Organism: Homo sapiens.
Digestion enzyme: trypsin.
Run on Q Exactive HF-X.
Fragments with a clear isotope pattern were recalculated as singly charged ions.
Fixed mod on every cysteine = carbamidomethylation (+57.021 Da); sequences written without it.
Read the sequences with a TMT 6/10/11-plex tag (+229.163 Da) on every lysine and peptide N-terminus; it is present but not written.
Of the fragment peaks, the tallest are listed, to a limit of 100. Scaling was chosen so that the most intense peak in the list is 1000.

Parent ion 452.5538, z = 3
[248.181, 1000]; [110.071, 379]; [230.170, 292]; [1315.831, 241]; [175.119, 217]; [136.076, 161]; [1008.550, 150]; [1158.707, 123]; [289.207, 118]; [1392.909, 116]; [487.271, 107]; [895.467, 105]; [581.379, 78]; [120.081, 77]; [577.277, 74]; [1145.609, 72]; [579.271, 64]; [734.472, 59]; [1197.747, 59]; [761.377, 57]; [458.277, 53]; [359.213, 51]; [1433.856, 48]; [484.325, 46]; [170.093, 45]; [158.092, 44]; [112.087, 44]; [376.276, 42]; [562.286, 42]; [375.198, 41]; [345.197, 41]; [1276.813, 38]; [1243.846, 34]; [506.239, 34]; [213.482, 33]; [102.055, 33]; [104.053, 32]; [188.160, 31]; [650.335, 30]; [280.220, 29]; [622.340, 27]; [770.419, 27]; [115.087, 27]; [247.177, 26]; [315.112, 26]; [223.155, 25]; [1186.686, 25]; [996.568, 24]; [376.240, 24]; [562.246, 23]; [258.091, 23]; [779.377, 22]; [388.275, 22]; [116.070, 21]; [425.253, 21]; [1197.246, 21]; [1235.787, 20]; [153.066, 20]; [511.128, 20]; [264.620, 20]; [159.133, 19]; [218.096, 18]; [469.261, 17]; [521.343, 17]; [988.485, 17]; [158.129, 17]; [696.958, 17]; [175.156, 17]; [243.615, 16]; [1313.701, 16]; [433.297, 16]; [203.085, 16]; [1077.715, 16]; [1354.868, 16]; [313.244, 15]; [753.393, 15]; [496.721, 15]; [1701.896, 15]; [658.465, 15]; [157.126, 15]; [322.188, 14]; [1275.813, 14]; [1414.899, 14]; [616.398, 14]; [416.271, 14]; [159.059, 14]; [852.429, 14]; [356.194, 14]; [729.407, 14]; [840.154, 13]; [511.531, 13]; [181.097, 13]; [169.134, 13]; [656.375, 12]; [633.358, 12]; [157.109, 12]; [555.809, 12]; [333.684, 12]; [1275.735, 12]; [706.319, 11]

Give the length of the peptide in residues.
Number of residues: 9.

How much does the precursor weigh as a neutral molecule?
Mass (neutral) 1354.640 Da, computed as (m/z − 1.00728) × 3.

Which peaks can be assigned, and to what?
102.055  E immonium
104.053  M immonium
112.087  R-NH3 immonium
136.076  Y immonium
157.109  y1-H2O
158.092  y1-NH3
175.119  y1
230.170  cleaved tag
359.213  b1
375.198  y3
469.261  b2-H2O
487.271  b2
506.239  y4
577.277  y5
622.340  a3
650.335  b3
706.319  y6
779.377  b4

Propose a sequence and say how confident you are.
EQYEAMAER, 0.99

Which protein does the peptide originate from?
Keratin, type I cytoskeletal 13 (KRT13, P13646), residues 279 to 287.